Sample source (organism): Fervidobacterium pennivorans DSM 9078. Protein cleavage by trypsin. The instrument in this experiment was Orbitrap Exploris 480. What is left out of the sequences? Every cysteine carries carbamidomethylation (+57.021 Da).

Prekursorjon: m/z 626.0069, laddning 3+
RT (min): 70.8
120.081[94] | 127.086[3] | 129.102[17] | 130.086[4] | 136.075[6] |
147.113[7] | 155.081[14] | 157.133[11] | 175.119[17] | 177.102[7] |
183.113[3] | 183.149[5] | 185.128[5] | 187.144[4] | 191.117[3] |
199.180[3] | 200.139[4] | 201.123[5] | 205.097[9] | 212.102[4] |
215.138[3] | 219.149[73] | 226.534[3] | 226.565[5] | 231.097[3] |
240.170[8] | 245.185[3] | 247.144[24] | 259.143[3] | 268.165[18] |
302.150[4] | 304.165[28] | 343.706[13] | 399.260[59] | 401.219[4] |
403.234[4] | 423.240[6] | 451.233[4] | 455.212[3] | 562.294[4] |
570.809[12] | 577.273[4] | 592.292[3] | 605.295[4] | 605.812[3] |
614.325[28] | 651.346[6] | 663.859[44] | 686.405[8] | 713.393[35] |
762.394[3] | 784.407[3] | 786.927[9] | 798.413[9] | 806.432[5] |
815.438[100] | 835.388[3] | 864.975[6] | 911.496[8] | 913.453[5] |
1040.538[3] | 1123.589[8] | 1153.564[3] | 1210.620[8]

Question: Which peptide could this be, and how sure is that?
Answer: FVGFVVSPIEDGRGQIR, 0.99

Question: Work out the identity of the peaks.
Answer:
m/z 120.081: imm F
m/z 175.119: y1+
m/z 177.102: internal GF-CO
m/z 205.097: internal GF
m/z 219.149: a2+
m/z 247.144: b2+
m/z 304.165: b3+
m/z 343.706: y6++
m/z 401.219: y7++
m/z 403.234: internal VGFV
m/z 423.240: a4+
m/z 451.233: b4+
m/z 455.212: internal PIED
m/z 562.294: y10-NH3++
m/z 570.809: y10++
m/z 605.812: y11-NH3++
m/z 614.325: y11++
m/z 663.859: y12++
m/z 686.405: y6+
m/z 713.393: y13++
m/z 784.407: y7-NH3+
m/z 786.927: y14++
m/z 806.432: y15-H2O++
m/z 815.438: y15++
m/z 864.975: y16++
m/z 913.453: y8-NH3+
m/z 1123.589: y10-NH3+
m/z 1210.620: y11-NH3+

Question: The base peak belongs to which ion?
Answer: The signal at m/z 815.438 is annotated y15++: the last 15 residues (GFVVSPIEDGRGQIR), charge 2+.